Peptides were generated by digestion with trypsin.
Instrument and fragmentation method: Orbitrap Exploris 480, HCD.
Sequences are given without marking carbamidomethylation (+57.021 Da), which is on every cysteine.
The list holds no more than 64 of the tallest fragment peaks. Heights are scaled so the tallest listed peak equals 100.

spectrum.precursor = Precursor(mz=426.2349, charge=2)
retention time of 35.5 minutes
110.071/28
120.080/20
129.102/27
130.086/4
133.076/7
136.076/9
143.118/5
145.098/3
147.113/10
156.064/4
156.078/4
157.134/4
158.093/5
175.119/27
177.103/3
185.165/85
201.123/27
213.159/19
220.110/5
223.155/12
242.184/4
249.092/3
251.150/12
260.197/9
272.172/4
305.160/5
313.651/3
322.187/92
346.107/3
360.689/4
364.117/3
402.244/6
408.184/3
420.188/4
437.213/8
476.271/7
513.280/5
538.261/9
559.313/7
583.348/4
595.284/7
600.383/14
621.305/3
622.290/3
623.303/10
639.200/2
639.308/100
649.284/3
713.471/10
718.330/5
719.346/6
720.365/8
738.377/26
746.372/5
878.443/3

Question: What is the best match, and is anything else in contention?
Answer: IVTTDFR, confident

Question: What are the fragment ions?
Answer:
- F immonium, 120.080
- y1-NH3, 158.093
- y1, 175.119
- a2, 185.165
- int(VT), 201.123
- b2, 213.159
- y2-NH3, 305.160
- y2, 322.187
- y6-H2O++, 360.689
- y3-NH3, 420.188
- y3, 437.213
- y4, 538.261
- y5, 639.308
- y6-H2O, 720.365
- y6, 738.377

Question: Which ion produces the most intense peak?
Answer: Assignment for m/z 639.308: y5, i.e. the last 5 residues (TTDFR), charge 1+.

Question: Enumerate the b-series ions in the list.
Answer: b2.